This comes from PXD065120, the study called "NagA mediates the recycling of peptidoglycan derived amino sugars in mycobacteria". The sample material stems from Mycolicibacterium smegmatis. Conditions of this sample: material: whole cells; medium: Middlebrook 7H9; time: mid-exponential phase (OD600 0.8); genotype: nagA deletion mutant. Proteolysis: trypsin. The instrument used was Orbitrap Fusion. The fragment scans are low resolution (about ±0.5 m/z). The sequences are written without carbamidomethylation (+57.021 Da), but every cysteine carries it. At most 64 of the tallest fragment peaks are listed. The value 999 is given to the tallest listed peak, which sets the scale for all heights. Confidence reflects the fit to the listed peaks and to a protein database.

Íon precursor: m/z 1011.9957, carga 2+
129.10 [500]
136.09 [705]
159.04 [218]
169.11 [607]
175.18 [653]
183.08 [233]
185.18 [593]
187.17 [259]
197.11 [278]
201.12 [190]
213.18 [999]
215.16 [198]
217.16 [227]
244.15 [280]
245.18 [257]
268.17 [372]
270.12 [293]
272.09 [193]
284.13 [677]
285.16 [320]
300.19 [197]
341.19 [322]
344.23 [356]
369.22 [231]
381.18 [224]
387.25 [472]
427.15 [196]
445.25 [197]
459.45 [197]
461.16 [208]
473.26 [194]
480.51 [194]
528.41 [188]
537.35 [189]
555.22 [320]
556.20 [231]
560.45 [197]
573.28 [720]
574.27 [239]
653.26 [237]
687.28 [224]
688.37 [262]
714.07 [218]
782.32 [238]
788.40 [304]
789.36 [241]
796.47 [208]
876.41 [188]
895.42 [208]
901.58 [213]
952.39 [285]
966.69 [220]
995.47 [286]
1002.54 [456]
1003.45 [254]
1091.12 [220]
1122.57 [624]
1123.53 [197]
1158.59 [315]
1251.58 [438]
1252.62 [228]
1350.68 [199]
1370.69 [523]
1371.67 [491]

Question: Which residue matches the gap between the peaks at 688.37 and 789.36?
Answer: The spacing of 100.99 matches threonine (T), whose residue mass is 101.05.

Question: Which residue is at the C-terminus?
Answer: R (arginine).

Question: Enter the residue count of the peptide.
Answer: 17 residues long.

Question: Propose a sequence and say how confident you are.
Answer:
1. LVMLTDVEGLYTDWPDR (99%)

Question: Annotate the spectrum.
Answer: y1 = 175.18, y3 = 387.25, y4 = 573.28, y5 = 688.37, y6 = 789.36, y7 = 952.39, y9 = 1122.57, y10 = 1251.58, y11 = 1350.68, b2 = 213.18, b3 = 344.23, b8 = 901.58, y2-H2O = 272.09, y3-H2O = 369.22, a2 = 185.18, parent-H2O++ = 1002.54, Imm-Y = 136.09, Imm-W = 159.04, y4 isotope = 574.27, y9 isotope = 1123.53, y10 isotope = 1252.62

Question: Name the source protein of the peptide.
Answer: Acetylglutamate kinase (argB, A0QYT0), residues 208 to 224.